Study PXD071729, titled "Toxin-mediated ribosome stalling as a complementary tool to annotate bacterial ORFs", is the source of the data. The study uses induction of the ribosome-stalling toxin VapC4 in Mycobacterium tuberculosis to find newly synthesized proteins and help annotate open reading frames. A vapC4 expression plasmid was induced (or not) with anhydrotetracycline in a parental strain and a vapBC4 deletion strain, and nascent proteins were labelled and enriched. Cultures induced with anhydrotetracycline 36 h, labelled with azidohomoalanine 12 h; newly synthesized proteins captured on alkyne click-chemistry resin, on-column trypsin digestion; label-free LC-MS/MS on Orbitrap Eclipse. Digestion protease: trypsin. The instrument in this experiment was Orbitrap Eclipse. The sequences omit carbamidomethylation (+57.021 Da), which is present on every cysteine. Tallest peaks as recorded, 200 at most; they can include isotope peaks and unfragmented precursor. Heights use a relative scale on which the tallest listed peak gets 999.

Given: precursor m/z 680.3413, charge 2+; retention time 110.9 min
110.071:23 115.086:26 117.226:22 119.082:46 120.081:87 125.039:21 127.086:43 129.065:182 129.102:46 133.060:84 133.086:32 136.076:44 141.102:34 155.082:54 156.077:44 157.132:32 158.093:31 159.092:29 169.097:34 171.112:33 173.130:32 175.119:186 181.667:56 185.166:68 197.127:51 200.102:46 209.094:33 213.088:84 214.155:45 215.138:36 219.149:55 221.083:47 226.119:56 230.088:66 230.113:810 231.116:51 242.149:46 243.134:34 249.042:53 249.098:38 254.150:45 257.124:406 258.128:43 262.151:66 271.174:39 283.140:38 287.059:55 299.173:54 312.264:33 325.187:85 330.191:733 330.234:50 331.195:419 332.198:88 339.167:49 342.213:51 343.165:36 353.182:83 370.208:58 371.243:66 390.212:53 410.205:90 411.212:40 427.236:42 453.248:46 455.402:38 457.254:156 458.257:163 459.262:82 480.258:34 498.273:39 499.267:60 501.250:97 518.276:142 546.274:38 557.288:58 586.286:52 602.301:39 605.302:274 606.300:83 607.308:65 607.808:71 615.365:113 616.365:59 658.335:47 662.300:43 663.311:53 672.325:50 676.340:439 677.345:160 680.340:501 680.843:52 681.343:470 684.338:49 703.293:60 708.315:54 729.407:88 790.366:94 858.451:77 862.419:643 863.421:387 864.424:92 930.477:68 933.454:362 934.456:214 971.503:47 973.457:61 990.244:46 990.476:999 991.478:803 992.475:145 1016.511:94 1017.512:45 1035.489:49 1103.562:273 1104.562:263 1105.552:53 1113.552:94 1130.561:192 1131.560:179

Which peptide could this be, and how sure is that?
GAQLGAWASQQSR
P(correct): 99%
Runners-up: none

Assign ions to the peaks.
y9 990.476
y9 iso1 991.478
y7 862.419
prec^2+ 680.340
y6 676.340
b3 257.124
y7 iso1 863.421
y8 933.454
y5 605.302
y10 1103.562
y10 iso1 1104.562
y8 iso1 934.456
y1 175.119
b2 129.065
y6 iso1 677.345
y9 iso2 992.475
y4 518.276
y4-17 501.250
y7 iso2 864.424
b5-17 410.205
y5 iso1 606.300
b4-17 353.182
y11-17^2+ 607.808
y2 262.151
y5 iso2 607.308
y9-17 973.457
b4 370.208
int QLG 299.173
y3 390.212
prec^2+ iso1 680.843
a4 342.213
b7 684.338
y6-18 658.335
int QL 242.149
int AQ 200.102
int QL-28 214.155
b3 iso1 258.128
b5 427.236
b5-17 iso1 411.212
b6 498.273
b6-18 480.258
int LG 171.112
y1-17 158.093
Imm-W 159.092

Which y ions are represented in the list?
y1, y2, y3, y4, y5, y6, y7, y8, y9 and y10.